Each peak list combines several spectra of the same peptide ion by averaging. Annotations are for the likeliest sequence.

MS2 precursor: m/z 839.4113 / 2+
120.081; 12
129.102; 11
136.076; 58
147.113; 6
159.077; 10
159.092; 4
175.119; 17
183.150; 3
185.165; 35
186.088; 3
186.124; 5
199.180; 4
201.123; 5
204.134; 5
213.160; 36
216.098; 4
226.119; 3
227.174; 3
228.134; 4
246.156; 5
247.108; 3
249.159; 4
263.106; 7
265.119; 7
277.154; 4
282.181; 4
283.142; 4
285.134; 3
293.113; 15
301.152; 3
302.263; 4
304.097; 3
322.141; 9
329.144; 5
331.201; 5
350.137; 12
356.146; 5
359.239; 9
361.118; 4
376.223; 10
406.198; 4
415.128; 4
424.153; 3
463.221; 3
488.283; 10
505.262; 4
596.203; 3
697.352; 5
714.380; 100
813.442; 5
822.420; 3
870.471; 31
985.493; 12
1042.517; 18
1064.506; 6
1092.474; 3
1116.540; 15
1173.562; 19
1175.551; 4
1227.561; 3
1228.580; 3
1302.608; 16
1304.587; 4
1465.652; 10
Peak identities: 175.119 = y1 +R, 246.156 = y2 +A, 359.239 = y3 +L, 488.283 = y4 +E, 714.380 = y6 +PE, 813.442 = y7 +V, 870.471 = y8 +G, 985.493 = y9 +D, 1173.562 = y10 +M(cam), 1302.608 = y11 +E, 1465.652 = y12 +Y, 213.160 = b2 +VL, 376.223 = b3 +Y, 505.262 = b4 +E, 697.352 = y6-NH3, 185.165 = a2, 249.159 = LY-CO internal, 265.119 = YE-CO internal, 277.154 = LY internal, 293.113 = YE internal, 304.097 = M(cam)D internal, 356.146 = PEE internal, 361.118 = M(cam)DG internal, 406.198 = LYE internal, 596.203 = YEM(cam)D internal, 136.076 = Imm-Y
Top hit: VLYEM(cam)DGVPEELAR
Match confidence: more likely than not, 65%
Close rivals: VLYEMD(cam)GVPEELAR, less likely, 35%
Protein match: Large ribosomal subunit protein uL16 (rplP, P0ADY7); Position in protein: 101-114

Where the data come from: Derived from Escherichia coli. Note that fragmentation was by HCD.